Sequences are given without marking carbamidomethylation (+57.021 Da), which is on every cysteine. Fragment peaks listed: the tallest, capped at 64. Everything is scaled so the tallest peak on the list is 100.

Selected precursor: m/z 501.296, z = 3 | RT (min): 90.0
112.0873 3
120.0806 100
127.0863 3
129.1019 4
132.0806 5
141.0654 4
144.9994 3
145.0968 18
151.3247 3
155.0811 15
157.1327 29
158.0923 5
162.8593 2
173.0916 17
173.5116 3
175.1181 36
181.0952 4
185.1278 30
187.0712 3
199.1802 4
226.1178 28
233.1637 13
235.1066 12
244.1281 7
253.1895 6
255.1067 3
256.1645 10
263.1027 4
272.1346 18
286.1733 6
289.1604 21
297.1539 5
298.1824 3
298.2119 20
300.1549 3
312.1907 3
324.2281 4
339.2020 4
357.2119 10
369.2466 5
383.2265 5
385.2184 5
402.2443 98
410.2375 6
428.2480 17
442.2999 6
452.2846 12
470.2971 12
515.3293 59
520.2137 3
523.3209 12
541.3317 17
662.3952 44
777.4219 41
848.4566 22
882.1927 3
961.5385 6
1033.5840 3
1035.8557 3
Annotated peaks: immonium F at 120.0806; y3+ at 402.2443; y4+ at 515.3293; y5+ at 662.3952; y6+ at 777.4219; y1+ at 175.1181; AL internal at 185.1278; AL-CO internal at 157.1327; b3-H2O+ at 226.1178; y7+ at 848.4566; y2+ at 289.1604; ALL internal at 298.2119; y2-NH3+ at 272.1346; a2+ at 145.0968; b6+ at 541.3317; b2+ at 173.0916; b2-H2O+ at 155.0811; b6-H2O+ at 523.3209; DF-CO internal at 235.1066; b5-H2O+ at 452.2846; b5+ at 470.2971; b4+ at 357.2119; ALA internal at 256.1645; b3+ at 244.1281; y8+ at 961.5385; a5+ at 442.2999; TAL internal at 286.1733; ALLA internal at 369.2466; y3-NH3+ at 385.2184; y1-NH3+ at 158.0923; DF internal at 263.1027; b4-H2O+ at 339.2020; AD internal at 187.0712; LAD internal at 300.1549; immonium R-NH3 at 112.0873
Best hit: ATALLALADFIINR
ID confidence: secure
Close rivals: nothing close
Theoretical neutral mass: 1500.8664 Da | Explained intensity: 87% | Backbone bonds with an ion: 12 of 13 | Species: Phaeodactylum tricornutum | Observed mass: 1500.866 Da

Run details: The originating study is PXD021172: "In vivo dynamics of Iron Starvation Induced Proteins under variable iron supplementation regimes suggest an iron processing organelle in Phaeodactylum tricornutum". The biological source of the sample is Phaeodactylum tricornutum. Sample details: material: cells. The proteins had been digested by trypsin. The peptides were measured on Q Exactive Plus.